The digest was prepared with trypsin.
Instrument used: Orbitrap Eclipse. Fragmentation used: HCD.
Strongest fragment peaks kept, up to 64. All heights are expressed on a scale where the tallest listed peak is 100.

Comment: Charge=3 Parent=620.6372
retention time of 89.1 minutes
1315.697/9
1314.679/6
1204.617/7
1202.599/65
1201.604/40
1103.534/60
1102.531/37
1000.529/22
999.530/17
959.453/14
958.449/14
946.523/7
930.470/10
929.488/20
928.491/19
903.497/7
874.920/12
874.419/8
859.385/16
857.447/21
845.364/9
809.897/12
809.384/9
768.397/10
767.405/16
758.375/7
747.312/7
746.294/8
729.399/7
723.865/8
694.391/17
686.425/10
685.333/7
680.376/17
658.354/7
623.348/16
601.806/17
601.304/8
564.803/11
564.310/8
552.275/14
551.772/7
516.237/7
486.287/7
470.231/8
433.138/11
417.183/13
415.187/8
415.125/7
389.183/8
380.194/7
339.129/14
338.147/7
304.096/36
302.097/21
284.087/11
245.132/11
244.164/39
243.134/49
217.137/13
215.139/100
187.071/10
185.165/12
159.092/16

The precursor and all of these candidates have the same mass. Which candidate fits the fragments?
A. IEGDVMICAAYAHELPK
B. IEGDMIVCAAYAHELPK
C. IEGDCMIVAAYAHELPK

B, IEGDMIVCAAYAHELPK.

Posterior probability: 99%
Peak assignments:
ion	m/z
a2	215.139
b2	243.134
y11	1201.604
y2	244.164
y10	1102.531
int. GDM	304.096
y7	857.447
int. EGD	302.097
y8 iso1	929.488
y8	928.491
y9	999.530
y6	694.391
y5	623.348
int. GDMI	417.183
int. EGD-H2O	284.087
int. EGDM	433.138
y15++	809.384
y11++	601.304
b4	415.187
b7	758.375
y10++	551.772
int. AHE	338.147
y4	486.287
int. HEL	380.194
y12	1314.679